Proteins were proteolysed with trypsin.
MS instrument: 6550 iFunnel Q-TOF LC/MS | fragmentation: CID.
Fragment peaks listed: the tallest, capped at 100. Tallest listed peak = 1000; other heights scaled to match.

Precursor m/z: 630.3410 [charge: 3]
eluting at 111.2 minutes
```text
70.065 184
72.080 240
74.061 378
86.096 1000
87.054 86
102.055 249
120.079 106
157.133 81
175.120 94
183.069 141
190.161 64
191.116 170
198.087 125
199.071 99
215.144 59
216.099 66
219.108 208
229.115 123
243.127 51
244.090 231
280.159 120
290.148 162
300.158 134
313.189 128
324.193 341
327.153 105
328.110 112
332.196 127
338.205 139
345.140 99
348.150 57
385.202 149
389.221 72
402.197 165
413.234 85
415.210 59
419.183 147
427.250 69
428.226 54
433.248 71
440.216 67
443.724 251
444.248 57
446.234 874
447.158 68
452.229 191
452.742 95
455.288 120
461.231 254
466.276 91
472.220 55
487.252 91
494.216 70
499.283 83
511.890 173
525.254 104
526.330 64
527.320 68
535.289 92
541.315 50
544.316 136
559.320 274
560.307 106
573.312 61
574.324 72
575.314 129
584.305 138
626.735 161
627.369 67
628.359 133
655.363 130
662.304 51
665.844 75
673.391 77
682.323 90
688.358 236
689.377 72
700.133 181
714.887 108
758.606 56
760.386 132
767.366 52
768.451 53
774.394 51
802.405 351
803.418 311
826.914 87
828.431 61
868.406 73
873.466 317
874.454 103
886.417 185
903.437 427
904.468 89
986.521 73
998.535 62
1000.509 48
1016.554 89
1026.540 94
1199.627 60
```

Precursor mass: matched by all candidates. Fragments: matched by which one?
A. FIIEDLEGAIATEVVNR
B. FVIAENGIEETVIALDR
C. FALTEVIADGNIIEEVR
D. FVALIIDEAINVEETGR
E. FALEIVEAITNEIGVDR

Option: E; peptide: FALEIVEAITNEIGVDR. Looking at matched b and y ions, we get 1 for A, 3 for B, 3 for C, 1 for D and 17 for E.

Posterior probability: 99%
Fragment annotation: imm. V = 72.080, imm. T = 74.061, imm. L/I = 86.096, imm. N = 87.054, imm. E = 102.055, imm. F = 120.079, y(1) = 175.120, a(2) = 191.116, internal-TN-H2O = 198.087, internal-TN = 216.099, y(5)++ = 280.159, y(2) = 290.148, b(3) = 332.196, internal-TNE = 345.140, y(3) = 389.221, y(4)-H2O = 428.226, y(8)-NH3++ = 443.724, y(4) = 446.234, y(8)++ = 452.229, internal-LEIV = 455.288, b(4) = 461.231, y(10)-H2O++ = 535.289, y(5)-H2O = 541.315, y(5) = 559.320, b(5) = 574.324, b(6) = 673.391, y(6) = 688.358, y(13)++ = 714.887, y(7) = 802.405, b(8) = 873.466, y(8)-NH3 = 886.417, y(8) = 903.437, y(9)-H2O = 998.535, y(9) = 1016.554